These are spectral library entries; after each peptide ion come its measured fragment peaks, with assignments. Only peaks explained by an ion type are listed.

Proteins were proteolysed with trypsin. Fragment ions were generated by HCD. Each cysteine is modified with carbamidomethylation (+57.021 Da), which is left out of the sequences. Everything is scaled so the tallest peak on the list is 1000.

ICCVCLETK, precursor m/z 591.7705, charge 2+
BEGIN PEAKS
(129.102 1000) (y1-H2O)
(130.086 268) (y1-NH3)
(133.043 227) (Imm-C(cam))
(147.113 542) (y1)
(248.163 177) (y2)
(535.223 147) (y8²⁺)
(535.729 151) (y8²⁺ M+1)
(650.326 181) (y5)
(749.393 268) (y6)
(909.422 563) (y7)
(1069.449 363) (y8)
END PEAKS
How sure: confident, 99%

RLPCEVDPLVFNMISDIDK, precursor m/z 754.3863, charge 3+
BEGIN PEAKS
(270.196 131) (b2)
(435.713 222) (b7²⁺)
(484.239 181) (b8²⁺)
(490.247 146) (y4)
(577.282 414) (y5)
(656.318 299) (b5)
(690.364 323) (y6)
(786.402 122) (b13²⁺)
(821.411 280) (y7)
(870.416 1000) (b7)
(918.424 163) (y8-NH3)
(935.450 392) (y8)
(967.469 204) (b8)
(1052.558 187) (a9)
(1065.498 165) (y9-NH3)
(1080.564 805) (b9)
(1082.532 694) (y9)
(1179.625 349) (b10)
(1181.593 306) (y10)
END PEAKS
How sure: confident, 99%

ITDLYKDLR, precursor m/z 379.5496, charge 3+
BEGIN PEAKS
(136.076 373) (Imm-Y)
(175.119 113) (y1)
(187.145 155) (a2)
(189.087 79) (internal-TD-CO)
(217.082 339) (internal-TD)
(288.204 1000) (y2)
(330.167 190) (b3)
(403.232 136) (y3)
(404.241 213) (y6²⁺)
(461.753 66) (y7²⁺)
(512.280 360) (y8²⁺)
(520.279 77) (internal-DLYK)
(531.330 336) (y4)
(694.390 550) (y5)
(807.480 163) (y6)
END PEAKS
How sure: confident, 99%

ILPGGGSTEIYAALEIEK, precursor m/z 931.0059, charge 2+
BEGIN PEAKS
(155.082 123) (internal-PG)
(199.182 299) (a2)
(212.103 109) (internal-PGG)
(227.176 130) (b2)
(243.133 57) (internal-EI)
(258.146 106) (y2-H2O)
(269.125 134) (internal-PGGG)
(276.156 160) (y2)
(356.160 91) (internal-PGGGS)
(389.241 149) (y3)
(518.281 131) (y4)
(631.363 93) (y5)
(702.407 133) (y6)
(773.442 141) (y7)
(808.917 96) (y16-H2O²⁺)
(809.418 105) (y16-NH3²⁺)
(817.919 1000) (y16²⁺)
(936.495 340) (y8)
(1049.585 160) (y9)
(1178.639 115) (y10)
(1279.676 152) (y11)
(1480.741 95) (y14)
(1537.766 212) (y15)
(1634.836 186) (y16)
END PEAKS
How sure: confident, 99%

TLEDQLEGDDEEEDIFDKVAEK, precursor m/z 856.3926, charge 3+
BEGIN PEAKS
(187.070 41) (internal-EG)
(187.144 1000) (a2)
(197.128 52) (b2-H2O)
(215.139 317) (b2)
(227.067 47) (internal-ED-H2O)
(243.134 60) (internal-LE)
(244.094 155) (internal-DQ)
(245.077 48) (internal-ED)
(261.160 34) (internal-IF)
(276.157 39) (y2)
(300.157 39) (internal-LEG)
(302.100 125) (internal-EGD)
(326.175 40) (b3-H2O)
(344.183 38) (b3)
(347.194 183) (y3)
(355.125 125) (internal-EDQ-H2O)
(357.176 48) (internal-DQL)
(373.137 69) (internal-EDQ)
(417.125 36) (internal-EGDD)
(441.203 59) (b4-H2O)
(446.256 39) (y4)
(486.222 67) (internal-LEDQ)
(532.781 35) (y9²⁺)
(574.355 119) (y5)
(689.383 84) (y6)
(726.338 46) (y12²⁺)
(783.868 44) (y13²⁺)
(829.387 37) (b7)
(836.453 138) (y7)
(869.884 169) (y15²⁺)
(925.404 73) (y16-H2O²⁺)
(934.410 205) (y16²⁺)
(949.547 42) (y8)
(990.953 97) (y17²⁺)
(1054.990 42) (y18²⁺)
(1064.580 77) (y9)
(1112.498 44) (y19²⁺)
(1112.994 68) (y19²⁺ M+1)
(1167.986 60) (y20-H2O²⁺)
(1177.024 73) (y20²⁺)
(1193.604 90) (y10)
(1322.651 69) (y11)
(1566.713 39) (y13)
(1721.731 45) (y15-NH3)
(1738.756 123) (y15)
(1867.823 66) (y16)
END PEAKS
How sure: confident, 99%

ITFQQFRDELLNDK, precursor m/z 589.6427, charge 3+
BEGIN PEAKS
(187.145 1000) (a2)
(197.129 95) (b2-H2O)
(215.139 370) (b2)
(262.140 316) (y2)
(359.158 130) (y3-NH3)
(376.184 364) (y3)
(377.181 76) (internal-TFQ)
(489.273 124) (y4)
(560.293 60) (internal-QQFR)
(630.816 80) (b10-H2O²⁺)
(639.328 147) (y10²⁺)
(687.360 158) (b11-H2O²⁺)
(694.847 226) (y11-NH3²⁺)
(703.360 327) (y11²⁺)
(768.386 100) (y12-NH3²⁺)
(776.896 663) (y12²⁺)
(818.408 106) (y13-H2O²⁺)
(818.909 154) (y13-NH3²⁺)
(827.420 678) (y13²⁺)
(1149.590 179) (y9)
(1165.579 116) (b9)
(1250.660 94) (a10)
(1260.637 115) (b10-H2O)
(1277.643 81) (y10)
(1278.650 164) (b10)
END PEAKS
How sure: confident, 99%